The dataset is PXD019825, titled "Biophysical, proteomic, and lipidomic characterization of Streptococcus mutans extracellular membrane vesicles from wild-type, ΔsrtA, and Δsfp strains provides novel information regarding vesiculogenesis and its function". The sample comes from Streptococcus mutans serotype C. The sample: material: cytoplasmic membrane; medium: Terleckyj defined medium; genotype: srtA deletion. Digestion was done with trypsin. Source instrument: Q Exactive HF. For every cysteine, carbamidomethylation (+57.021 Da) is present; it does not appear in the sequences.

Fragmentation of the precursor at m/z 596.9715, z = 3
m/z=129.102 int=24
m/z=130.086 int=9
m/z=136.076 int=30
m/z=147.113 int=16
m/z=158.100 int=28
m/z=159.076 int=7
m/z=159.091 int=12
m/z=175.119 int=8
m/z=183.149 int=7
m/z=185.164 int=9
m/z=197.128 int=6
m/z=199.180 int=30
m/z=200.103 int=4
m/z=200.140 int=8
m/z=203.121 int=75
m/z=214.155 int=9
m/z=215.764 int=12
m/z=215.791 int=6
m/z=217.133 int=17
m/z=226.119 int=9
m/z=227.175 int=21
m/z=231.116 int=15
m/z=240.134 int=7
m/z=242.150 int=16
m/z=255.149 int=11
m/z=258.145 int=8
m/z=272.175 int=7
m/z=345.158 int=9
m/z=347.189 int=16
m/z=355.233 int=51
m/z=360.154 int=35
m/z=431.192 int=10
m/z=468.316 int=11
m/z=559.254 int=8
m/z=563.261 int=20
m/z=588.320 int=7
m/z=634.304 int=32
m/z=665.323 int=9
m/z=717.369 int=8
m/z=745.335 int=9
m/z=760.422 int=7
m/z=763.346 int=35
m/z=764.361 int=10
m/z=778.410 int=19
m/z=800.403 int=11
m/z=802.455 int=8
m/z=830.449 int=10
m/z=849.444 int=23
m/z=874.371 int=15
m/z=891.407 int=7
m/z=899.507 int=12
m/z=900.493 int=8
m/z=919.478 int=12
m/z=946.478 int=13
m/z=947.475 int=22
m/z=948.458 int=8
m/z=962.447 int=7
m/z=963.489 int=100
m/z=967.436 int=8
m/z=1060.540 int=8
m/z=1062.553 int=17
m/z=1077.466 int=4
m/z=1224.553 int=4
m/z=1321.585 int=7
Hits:
1. ILQLPFDAQEASEAEK (99%)
Calculated monoisotopic mass: 1787.8941 Da; Mass error: -0.8 ppm; Bonds covered: 12 of 15; From protein: Bifunctional purine biosynthesis protein PurH (purH, Q8DWK8); Residues: 351-366; Organism: Streptococcus mutans; Precursor neutral mass: 1787.893 Da; Order not shown by the fragments: S12-E13, A14-E15
Interpreted peaks: y1 147.11; y3 347.19; y5 563.26; y6 634.30; y7 763.35; y8 891.41; y9 962.45; y10 1077.47; y11 1224.55; y12 1321.59; b2 227.18; b3 355.23; b4 468.32; y1-H2O 129.10; y1-NH3 130.09; y2-H2O 258.15; y7-H2O 745.34; y8-NH3 874.37; a2 199.18; internal PFD 360.15; internal PFDA 431.19; internal PFDAQ 559.25